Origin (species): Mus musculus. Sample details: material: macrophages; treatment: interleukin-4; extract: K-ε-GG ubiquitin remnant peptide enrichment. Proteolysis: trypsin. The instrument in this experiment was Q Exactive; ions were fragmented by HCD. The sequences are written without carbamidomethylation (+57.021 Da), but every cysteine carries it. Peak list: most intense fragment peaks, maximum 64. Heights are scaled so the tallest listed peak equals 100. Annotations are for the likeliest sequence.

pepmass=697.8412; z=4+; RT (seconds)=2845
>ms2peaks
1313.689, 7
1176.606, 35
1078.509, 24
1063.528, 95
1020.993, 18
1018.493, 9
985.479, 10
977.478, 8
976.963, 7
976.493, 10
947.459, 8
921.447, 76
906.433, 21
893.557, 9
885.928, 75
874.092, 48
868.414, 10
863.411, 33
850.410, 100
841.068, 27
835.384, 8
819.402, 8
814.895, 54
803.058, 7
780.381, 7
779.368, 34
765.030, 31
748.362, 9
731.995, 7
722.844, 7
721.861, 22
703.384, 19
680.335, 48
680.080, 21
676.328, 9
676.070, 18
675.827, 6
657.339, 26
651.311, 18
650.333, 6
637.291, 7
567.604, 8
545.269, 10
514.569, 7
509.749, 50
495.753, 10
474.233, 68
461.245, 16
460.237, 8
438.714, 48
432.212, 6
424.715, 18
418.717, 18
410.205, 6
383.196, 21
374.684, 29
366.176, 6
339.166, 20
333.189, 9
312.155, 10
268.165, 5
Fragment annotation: 268.165 = b3+, 312.155 = int(PVD), 333.189 = y3+, 366.176 = int(DIH), 374.684 = b7++, 383.196 = b4+, 410.205 = b8++, 432.212 = y6++, 461.245 = y4+, 474.233 = b9++, 509.749 = b10++, 545.269 = b11++, 657.339 = y10++, 680.080 = y24++++, 680.335 = y24++++ 13C, 703.384 = y5+, 721.861 = y11++, 748.362 = b7+, 765.030 = y20+++, 779.368 = y12++, 814.895 = y13++, 819.402 = b8+, 841.068 = y22+++, 850.410 = y14++, 863.411 = y6+, 874.092 = y23+++, 885.928 = y15++, 906.433 = y24+++, 921.447 = y16++, 947.459 = b9+, 976.493 = y7+, 976.963 = y17-NH3++, 985.479 = y17++, 1018.493 = b10+, 1020.993 = y18++, 1063.528 = y8+, 1078.509 = y19++, 1176.606 = y9+, 1313.689 = y10+
Top candidate: APVDIHDAQAAAADEHLSICK(+114.04)QSAR - 0.99
Molecular formula: C115H186N38O41S
Calculated mass: 2787.3358 Da
Matched intensity: 81%
Bonds covered: 22 of 24
Protein: TGF-beta-activated kinase 1 and MAP3K7-binding protein 3 (Tab3, Q571K4)
Taxon: Mus musculus
Order not shown by the fragments: S23-R25